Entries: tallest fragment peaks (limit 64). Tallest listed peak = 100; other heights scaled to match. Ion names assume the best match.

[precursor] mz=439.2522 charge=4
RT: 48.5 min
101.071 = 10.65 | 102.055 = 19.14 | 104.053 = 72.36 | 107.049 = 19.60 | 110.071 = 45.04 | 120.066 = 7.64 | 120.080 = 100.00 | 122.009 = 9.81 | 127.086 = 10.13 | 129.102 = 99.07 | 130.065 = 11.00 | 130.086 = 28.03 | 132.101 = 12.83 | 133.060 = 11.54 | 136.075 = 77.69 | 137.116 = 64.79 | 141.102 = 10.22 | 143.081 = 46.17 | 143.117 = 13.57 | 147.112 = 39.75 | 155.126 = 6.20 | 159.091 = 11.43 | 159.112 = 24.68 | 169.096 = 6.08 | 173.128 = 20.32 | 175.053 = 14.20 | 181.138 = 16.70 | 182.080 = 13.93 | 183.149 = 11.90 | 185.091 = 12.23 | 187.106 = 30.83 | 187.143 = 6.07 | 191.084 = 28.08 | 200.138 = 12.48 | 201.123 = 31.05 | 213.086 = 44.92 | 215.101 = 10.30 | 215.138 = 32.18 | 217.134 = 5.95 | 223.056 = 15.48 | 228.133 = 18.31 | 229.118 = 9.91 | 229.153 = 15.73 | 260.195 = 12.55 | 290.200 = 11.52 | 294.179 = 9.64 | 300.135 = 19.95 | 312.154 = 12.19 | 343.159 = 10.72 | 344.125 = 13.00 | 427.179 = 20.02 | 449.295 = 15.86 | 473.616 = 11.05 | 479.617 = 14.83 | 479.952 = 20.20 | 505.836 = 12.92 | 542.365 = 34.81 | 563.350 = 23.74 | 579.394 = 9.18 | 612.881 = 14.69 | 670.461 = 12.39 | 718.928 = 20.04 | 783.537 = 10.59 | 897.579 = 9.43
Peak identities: 147.112 (y(1)) | 260.195 (y(2)) | 542.365 (y(5)) | 670.461 (y(6)) | 783.537 (y(7)) | 897.579 (y(8)) | 449.295 (y(8)(2+)) | 505.836 (y(9)(2+)) | 563.350 (y(10)(2+)) | 612.881 (y(11)(2+)) | 718.928 (y(13)(2+)) | 479.617 (y(13)(3+)) | 187.106 (b(2)) | 129.102 (y(1)-H2O) | 130.086 (y(1)-NH3) | 169.096 (b(2)-H2O) | 300.135 (b(3)-H2O) | 159.112 (a(2)) | 312.154 (internal PDV) | 343.159 (internal DLN) | 344.125 (internal MPD) | 427.179 (internal PDVD) | 104.053 (imm(M)) | 479.952 (y(13)(3+) M+1)
Call: VSMPDVDLNLKGPKLK
Confidence: 99%
Could also be: none found
Explained intensity: 41%
Cleavages seen: 11 of 15
Protein match: Neuroblast differentiation-associated protein AHNAK (AHNAK, Q09666)
Species: Homo sapiens
Order not fixed by the main ion series: V1-S2, P4-D5, G12-K14

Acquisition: Sample organism: Homo sapiens. The sample: material: cell lysate; method: SILAC, Q Exactive; silac pair: MCF-10A vs MCF-7. Peptides were produced with trypsin as the protease. Tandem mass spectra were obtained by HCD.